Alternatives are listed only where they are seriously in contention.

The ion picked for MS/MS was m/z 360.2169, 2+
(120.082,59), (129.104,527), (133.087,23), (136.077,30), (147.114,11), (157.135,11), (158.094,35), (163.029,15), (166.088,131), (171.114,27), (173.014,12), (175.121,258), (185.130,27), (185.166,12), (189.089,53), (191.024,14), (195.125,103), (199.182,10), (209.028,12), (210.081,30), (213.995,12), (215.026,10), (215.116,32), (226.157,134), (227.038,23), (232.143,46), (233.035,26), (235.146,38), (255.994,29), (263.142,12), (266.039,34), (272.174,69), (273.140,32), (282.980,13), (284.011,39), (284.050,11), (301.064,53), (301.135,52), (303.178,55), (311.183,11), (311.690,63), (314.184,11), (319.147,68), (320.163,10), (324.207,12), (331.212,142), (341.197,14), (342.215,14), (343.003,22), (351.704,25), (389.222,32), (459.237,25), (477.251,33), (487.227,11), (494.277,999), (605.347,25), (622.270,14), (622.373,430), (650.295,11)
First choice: PKYVGR
Probability correct: 0.98
Formula: C33H54N10O8; Share of listed intensity explained: 59%; Backbone bonds with an ion: 5 of 5; From protein: Protein-glutamine gamma-glutamyltransferase E (TGM3, Q08188); Precursor neutral mass: 718.419 Da; Stretches of unproven order: none
Peaks accounted for:
imm. Y: 136.077
y_1-NH3: 158.094
y_1: 175.121
y_2-NH3: 215.116
b_2: 226.157
y_2: 232.143
YV-CO internal: 235.146
YV internal: 263.142
y_5-NH3²⁺: 303.178
y_5²⁺: 311.690
y_3-NH3: 314.184
YVG internal: 320.163
y_3: 331.212
p-NH3²⁺: 351.704
b_3: 389.222
y_4-NH3: 477.251
y_4: 494.277
y_5-NH3: 605.347
y_5: 622.373

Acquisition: The biological source of the sample is Homo sapiens. These are HCD spectra.